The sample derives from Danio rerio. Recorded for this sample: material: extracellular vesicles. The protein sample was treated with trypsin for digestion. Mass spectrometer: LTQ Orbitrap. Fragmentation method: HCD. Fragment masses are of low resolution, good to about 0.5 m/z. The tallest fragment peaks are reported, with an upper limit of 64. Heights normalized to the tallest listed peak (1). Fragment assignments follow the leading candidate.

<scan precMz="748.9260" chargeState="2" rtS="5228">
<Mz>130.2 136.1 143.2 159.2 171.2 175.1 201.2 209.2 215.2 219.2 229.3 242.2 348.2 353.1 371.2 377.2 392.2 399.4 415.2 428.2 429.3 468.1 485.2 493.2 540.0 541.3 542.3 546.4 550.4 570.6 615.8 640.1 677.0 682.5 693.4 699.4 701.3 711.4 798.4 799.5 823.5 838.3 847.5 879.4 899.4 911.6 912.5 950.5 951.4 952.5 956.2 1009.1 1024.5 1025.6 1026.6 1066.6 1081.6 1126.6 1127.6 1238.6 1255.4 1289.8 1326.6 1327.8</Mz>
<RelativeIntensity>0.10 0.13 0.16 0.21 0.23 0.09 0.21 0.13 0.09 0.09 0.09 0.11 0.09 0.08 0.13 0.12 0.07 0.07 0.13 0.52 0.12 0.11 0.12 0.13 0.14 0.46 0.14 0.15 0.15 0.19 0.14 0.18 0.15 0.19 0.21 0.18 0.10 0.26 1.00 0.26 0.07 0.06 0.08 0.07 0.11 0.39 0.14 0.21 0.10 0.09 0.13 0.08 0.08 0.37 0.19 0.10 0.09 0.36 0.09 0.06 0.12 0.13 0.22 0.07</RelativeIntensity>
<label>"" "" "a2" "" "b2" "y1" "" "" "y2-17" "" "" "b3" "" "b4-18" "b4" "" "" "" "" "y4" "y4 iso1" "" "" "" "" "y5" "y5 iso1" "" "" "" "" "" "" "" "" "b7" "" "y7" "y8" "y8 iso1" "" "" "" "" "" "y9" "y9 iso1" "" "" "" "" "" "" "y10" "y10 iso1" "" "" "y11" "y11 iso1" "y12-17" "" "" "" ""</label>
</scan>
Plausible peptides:
  AVAETNLSAVLPVGR (0.99)
Modifications: none | Formula: C65H113N19O21 | Calculated monoisotopic mass: 1495.8358 Da | Share of listed intensity explained: 51% | Backbone bonds with an ion: 10 of 14 | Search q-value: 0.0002 | Protein match: Small subunit processome component 20 homolog isoform X1 (utp20, A0AA54FQ89) | Protein positions: 1084-1098 | Observed mass: 1495.837 Da